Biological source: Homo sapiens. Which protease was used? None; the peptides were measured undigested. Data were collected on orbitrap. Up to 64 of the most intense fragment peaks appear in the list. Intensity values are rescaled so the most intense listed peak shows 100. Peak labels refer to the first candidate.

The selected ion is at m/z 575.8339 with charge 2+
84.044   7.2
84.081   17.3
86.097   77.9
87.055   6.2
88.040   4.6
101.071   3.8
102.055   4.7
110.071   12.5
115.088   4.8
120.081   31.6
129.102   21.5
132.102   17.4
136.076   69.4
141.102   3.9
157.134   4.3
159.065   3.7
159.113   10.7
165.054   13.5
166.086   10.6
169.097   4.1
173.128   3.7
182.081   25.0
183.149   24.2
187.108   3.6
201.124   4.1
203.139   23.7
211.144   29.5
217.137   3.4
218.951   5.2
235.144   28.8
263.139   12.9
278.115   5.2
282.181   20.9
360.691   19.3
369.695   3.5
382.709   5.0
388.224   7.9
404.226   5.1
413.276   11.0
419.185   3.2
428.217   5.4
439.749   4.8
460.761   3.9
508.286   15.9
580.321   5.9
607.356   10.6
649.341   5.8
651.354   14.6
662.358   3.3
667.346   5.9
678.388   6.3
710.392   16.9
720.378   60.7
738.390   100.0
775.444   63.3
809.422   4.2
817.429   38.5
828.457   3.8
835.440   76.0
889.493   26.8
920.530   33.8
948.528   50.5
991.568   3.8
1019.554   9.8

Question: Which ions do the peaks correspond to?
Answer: y1 +L 132.102, y2 +A 203.139, y4 +PL 413.276, b2 +AP 169.097, b6 580.321, b7 +A 651.354, b8 +S 738.390, b8^2+ 369.695, b9 +P 835.440, b10 +L 948.528, b11 +A 1019.554, b8-H2O 720.378, b8-H2O^2+ 360.691, b9-H2O 817.429, a2 141.102, a8 710.392, a10 920.530, a11 991.568, int. PL-CO 183.149, int. PL 211.144, int. PLA 282.181, imm L/I 86.097

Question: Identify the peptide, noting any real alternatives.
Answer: APRAPSASPLAL
Probability correct: 0.99
Alternative assignments: n/a

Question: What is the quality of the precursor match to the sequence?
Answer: Calculated m/z 575.8326 implies an error of +2.3 ppm.

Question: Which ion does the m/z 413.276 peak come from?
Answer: The signal at m/z 413.276 is annotated y4: the last 4 residues (PLAL), charge 1+.